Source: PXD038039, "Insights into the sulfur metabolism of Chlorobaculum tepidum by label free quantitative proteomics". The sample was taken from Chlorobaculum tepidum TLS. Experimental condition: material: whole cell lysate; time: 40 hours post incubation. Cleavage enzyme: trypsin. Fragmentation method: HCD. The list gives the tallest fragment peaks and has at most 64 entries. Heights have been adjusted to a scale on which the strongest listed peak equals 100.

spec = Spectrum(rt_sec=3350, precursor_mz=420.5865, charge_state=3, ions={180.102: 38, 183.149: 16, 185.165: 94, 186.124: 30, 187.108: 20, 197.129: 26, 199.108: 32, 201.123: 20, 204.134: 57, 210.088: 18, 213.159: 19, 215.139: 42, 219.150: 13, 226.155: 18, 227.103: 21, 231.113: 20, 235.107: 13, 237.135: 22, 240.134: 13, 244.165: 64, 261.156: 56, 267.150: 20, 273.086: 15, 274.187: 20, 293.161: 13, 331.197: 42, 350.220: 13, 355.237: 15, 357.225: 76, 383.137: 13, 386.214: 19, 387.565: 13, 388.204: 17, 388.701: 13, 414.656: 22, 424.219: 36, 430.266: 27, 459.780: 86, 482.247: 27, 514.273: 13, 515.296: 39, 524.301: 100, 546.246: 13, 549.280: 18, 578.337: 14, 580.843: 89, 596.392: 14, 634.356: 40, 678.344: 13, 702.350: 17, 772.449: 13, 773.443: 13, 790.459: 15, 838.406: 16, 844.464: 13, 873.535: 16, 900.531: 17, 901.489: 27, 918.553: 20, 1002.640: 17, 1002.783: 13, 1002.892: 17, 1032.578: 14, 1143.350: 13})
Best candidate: VLEKRPIYGGK (0.99)
Mods: none | Precursor error: -1.7 ppm | Intensity explained: 41% | Protein: Phytoene desaturase (CT0807, Q8KE83) | Protein positions: 36-46 | Protein's organism: Chlorobaculum tepidum
Ions assigned:
- y9^2, 524.301
- a2, 185.165
- y10^2, 580.843
- y8^2, 459.780
- y2, 204.134
- y3, 261.156
- y6, 634.356
- y9-H2O^2, 515.296
- y4, 424.219
- y2-H2O, 186.124
- y2-NH3, 187.108
- y8, 918.553
- b2, 213.159
- y7, 790.459
- y10^3, 387.565